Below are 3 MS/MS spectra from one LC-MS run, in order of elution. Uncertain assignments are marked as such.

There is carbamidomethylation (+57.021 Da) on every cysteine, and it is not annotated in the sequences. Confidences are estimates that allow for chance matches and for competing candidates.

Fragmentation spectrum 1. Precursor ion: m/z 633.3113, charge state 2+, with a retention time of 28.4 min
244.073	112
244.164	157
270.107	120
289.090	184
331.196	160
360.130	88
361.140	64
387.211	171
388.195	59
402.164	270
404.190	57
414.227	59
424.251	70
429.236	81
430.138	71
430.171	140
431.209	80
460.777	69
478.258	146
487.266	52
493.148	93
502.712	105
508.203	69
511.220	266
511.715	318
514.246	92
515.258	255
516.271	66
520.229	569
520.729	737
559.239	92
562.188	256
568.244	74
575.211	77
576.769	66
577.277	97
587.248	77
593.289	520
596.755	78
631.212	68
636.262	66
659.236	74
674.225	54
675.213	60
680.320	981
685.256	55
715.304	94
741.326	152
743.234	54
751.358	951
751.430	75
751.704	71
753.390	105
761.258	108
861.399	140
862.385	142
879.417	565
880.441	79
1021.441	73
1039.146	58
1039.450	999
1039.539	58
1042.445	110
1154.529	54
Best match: LICQASDFSPK
Confidence: near certain, 99%
Matched intensity: 65%
Backbone bonds with an ion: 9 of 10
Peak annotations: y2 244.16, y3 331.20, int. CQA 360.13, b3 387.21, y8-18(2+) 431.21, y4 478.26, a4 487.27, y9-18(2+) 511.22, y9-17(2+) 511.72, b4 515.26, y9(2+) 520.23, y9(2+) M+1 520.73, y10(2+) 576.77, y5 593.29, y6 680.32, y7 751.36, y8-18 861.40, y8-17 862.39, y8 879.42, y9-18 1021.44, y9 1039.45

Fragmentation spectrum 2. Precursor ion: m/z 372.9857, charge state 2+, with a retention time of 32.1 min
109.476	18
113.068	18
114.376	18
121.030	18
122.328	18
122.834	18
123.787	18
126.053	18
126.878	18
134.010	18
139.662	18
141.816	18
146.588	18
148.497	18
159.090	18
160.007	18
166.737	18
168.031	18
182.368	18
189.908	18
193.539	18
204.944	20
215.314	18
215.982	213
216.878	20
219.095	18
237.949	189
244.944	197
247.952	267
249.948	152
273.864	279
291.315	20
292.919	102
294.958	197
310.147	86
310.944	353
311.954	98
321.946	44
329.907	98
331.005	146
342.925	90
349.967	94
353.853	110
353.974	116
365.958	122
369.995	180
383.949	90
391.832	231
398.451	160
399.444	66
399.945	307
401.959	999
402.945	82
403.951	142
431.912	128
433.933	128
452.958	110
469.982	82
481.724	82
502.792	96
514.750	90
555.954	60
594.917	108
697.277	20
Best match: no confident match

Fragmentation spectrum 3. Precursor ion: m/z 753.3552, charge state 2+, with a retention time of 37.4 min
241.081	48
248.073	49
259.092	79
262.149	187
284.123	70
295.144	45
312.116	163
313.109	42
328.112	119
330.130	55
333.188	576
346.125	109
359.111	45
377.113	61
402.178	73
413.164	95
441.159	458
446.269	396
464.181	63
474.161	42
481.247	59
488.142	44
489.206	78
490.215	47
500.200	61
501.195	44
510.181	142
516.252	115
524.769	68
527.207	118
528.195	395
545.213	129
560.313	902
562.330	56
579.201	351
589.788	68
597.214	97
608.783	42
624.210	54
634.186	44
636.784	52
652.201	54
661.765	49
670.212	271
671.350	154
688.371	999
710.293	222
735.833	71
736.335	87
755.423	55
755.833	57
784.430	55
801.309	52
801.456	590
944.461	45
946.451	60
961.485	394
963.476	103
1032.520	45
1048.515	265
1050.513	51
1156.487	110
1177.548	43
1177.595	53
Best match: GSPSESWSDTPLSR
Confidence: long shot, 35%
Other candidates: none of these (likely, 65%)
Peak annotations: y2 262.15, y8(2+) 481.25, y9-17(2+) 516.25, y9(2+) 524.77, b6-18 527.21, b6 545.21, y6-17 671.35, y6 688.37, y8-17 944.46, y8 961.49, y9 1048.52, y10 1177.55

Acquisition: Cleaved with trypsin. The peptides were measured on maXis.